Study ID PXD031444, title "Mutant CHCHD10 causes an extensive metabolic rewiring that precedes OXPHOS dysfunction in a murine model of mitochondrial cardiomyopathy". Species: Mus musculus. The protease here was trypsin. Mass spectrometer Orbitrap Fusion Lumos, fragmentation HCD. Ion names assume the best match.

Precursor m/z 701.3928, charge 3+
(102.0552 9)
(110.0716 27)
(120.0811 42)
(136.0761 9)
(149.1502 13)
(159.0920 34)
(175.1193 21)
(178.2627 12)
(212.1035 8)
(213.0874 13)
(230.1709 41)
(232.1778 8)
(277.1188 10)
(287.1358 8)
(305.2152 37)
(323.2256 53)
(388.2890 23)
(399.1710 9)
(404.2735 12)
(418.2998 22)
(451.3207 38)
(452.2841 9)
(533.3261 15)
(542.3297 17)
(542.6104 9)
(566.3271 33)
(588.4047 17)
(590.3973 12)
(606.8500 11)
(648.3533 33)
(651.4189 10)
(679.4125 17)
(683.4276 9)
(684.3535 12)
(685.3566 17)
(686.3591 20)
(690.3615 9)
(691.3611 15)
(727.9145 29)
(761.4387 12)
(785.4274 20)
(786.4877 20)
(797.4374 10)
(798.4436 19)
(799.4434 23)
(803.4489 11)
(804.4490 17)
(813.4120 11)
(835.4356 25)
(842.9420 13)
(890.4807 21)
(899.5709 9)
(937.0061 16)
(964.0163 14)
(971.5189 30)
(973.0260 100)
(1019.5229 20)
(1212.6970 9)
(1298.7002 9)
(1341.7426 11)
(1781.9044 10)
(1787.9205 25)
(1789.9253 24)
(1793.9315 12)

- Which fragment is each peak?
  y1	451.3207
y4++	404.2735
y6++	542.3297
y7	1212.6970
y7++	606.8500
y8	1341.7426
y9++	727.9145
y10++	785.4274
y11++	842.9420
b1	418.2998
b2	533.3261
b3	648.3533
b4	761.4387
b5	890.4807
b6	1019.5229
y2-NH3	590.3973
Imm-E	102.0552
Imm-F	120.0811
tag ion	305.2152

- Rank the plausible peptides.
  [TMTpro]-LDDIEEFESIRK[TMTpro]
Confidence: 99%

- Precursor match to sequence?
  Theory gives m/z 701.3924; the error is then +0.6 ppm.

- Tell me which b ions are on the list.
  b1, b2, b3, b4, b5 and b6.

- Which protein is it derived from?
  Anaphase-promoting complex subunit CDC26 (Cdc26, Q99JP4), residues 13 to 24.